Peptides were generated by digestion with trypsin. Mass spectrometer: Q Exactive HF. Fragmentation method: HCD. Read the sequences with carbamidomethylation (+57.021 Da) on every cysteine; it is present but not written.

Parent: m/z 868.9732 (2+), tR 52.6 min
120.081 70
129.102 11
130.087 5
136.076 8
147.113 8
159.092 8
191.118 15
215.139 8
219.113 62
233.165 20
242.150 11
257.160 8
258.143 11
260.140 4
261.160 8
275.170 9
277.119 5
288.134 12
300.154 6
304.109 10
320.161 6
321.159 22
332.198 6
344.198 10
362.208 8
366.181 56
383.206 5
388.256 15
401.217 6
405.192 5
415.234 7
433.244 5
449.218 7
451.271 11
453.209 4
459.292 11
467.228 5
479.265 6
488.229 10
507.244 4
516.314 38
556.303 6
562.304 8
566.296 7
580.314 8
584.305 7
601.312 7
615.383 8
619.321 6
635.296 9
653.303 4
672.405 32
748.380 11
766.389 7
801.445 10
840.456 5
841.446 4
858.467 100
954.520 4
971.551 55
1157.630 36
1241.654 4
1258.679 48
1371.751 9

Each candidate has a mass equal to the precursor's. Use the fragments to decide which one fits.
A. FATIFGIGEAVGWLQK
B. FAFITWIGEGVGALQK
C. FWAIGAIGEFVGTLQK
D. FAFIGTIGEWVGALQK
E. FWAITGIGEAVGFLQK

FAFITWIGEGVGALQK, candidate B.

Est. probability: 99%
Fragment assignments: 120.081 [Imm-F], 129.102 [y1-H2O], 130.087 [y1-NH3], 147.113 [y1], 159.092 [Imm-W], 191.118 [a2], 215.139 [int(IT)], 219.113 [b2], 233.165 [int(FI-CO)], 242.150 [int(LQ)], 257.160 [y2-H2O], 258.143 [y2-NH3], 260.140 [int(TW-CO)], 261.160 [int(FI)], 275.170 [y2], 288.134 [int(TW)], 300.154 [int(IGE)], 332.198 [int(AFI)], 344.198 [int(FIT-H2O)], 362.208 [int(FIT)], 366.181 [b3], 383.206 [int(ITW-H2O)], 388.256 [y3], 401.217 [int(ITW)], 433.244 [int(AFIT)], 451.271 [a4], 459.292 [y4], 479.265 [b4], 516.314 [y5], 562.304 [b5-H2O], 580.314 [b5], 615.383 [y6], 672.405 [y7], 748.380 [b6-H2O], 766.389 [b6], 801.445 [y8], 840.456 [y9-H2O], 841.446 [y9-NH3], 858.467 [y9], 954.520 [y10-NH3], 971.551 [y10], 1157.630 [y11], 1241.654 [y12-NH3], 1258.679 [y12], 1371.751 [y13]